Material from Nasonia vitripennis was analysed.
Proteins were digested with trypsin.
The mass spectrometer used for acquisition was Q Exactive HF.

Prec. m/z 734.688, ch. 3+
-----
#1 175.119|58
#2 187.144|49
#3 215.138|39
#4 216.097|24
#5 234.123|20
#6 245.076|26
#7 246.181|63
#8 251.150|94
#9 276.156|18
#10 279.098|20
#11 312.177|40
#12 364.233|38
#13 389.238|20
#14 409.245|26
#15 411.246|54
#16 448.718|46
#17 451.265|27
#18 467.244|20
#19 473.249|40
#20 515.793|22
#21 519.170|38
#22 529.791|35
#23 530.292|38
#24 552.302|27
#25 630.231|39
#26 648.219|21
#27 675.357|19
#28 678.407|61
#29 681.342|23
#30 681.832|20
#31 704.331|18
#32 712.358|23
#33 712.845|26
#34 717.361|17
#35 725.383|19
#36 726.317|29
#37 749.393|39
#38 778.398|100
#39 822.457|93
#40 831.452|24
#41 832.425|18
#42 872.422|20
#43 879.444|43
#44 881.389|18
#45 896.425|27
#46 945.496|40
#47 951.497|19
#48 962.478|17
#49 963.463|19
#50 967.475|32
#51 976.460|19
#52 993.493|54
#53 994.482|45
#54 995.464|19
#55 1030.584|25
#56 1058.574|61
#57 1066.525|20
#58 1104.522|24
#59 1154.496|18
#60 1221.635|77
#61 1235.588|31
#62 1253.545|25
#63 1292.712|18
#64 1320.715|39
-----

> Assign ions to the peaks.
m/z 251.150: b2+
m/z 276.156: y2+
m/z 364.233: b3+
m/z 389.238: y3+
m/z 448.718: b8++
m/z 451.265: b4+
m/z 552.302: y4+
m/z 681.342: y5+
m/z 704.331: b13-NH3++
m/z 712.845: b13++
m/z 749.393: b7+
m/z 778.398: y6+
m/z 832.425: b8-CH4SO+
m/z 879.444: y7+
m/z 896.425: b8+
m/z 967.475: b9+
m/z 976.460: y17++
m/z 993.493: y8+
m/z 1104.522: y9-NH3+
m/z 1235.588: y10+

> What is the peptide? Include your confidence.
LHISPSNM(+15.99)ANQNTPEYLEK
How sure: 99%
Looks chimeric with: LNRYQGVNLYVK (2+, m/z 733.91): y2+ 246.181, y3+ 409.245, b5+ 675.357, b7+ 831.452, b9+ 1058.574, b10+ 1221.635